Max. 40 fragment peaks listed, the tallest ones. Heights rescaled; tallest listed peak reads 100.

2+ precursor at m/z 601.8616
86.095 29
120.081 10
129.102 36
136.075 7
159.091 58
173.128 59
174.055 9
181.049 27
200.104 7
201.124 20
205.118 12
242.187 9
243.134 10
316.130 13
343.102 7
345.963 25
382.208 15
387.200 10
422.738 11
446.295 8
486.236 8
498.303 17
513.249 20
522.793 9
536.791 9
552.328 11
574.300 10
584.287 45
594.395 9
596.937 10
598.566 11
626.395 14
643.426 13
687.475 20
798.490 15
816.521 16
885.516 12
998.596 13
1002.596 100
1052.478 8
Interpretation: SLWELKKLSV
Confidence: very high, 99%
Elemental formula: C57H95N13O15
Precursor mass error: +1.3 ppm
Matched intensity: 52%
Bonds covered: 6 of 9
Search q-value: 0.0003
Species: Homo sapiens
Precursor neutral mass: 1201.709 Da
Residues whose order the peaks leave open: S1-L2, L5-K6, S9-V10
Peak assignments:
  86.095 imm(L/I)
  159.091 imm(W)
  173.128 a2
  201.124 b2
  205.118 y2
  242.187 internal LK
  243.134 internal EL
  316.130 internal WE
  387.200 b3
  446.295 y4
  687.475 y6
  816.521 y7
  885.516 b7
  998.596 b8
  1002.596 y8

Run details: Organism(s): Homo sapiens. Sample details: run type: fraction series; strain: SK-N-MC expressing HLA-A*02:01; material: cells; health: Ewing sarcoma; treatment: untreated; extract: HLA class I peptides (bb7.2 immunoprecipitation); fraction: 10. Proteolytic digestion was not part of the sample preparation. The peptides were measured on Orbitrap Fusion.